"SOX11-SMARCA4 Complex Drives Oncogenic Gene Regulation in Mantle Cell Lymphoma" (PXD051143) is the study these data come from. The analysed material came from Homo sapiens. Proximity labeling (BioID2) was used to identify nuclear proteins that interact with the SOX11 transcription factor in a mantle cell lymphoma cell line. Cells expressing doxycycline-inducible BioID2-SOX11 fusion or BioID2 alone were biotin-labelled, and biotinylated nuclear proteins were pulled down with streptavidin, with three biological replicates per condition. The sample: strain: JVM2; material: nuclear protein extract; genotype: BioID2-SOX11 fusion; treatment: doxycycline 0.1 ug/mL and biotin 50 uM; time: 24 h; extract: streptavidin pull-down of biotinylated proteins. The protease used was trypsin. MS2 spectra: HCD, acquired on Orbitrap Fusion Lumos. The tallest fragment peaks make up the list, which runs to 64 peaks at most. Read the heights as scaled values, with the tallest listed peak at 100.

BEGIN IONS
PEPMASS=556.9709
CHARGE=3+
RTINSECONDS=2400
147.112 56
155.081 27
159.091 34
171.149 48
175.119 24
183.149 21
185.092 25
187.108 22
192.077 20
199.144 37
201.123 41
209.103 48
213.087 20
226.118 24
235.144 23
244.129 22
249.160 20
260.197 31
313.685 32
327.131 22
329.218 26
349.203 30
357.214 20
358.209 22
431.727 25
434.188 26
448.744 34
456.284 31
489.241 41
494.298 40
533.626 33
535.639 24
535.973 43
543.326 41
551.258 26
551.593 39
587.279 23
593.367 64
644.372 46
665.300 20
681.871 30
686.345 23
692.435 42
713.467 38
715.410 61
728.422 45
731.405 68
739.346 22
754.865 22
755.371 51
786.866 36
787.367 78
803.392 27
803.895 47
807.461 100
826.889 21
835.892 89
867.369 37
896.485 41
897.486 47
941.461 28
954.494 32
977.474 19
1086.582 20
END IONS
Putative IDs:
1. RK(cm)TVTAM(ox)DVVYALK, probability 0.70
2. anything else, probability 0.30
Observed mass: 1667.891 Da
Annotated peaks: y1 = 147.112 | y2 = 260.197 | y4 = 494.298 | y5 = 593.367 | y6 = 692.435 | y7 = 807.461 | y8 = 954.494 | b4 = 543.326 | b5 = 644.372 | b6 = 715.410 | b6++ = 358.209 | b7++ = 431.727 | b8 = 977.474 | b8++ = 489.241 | b5-H2O++ = 313.685 | b6-H2O++ = 349.203 | p-CH4SO+++ = 535.639 | p-CH4SO+++ M+1 = 535.973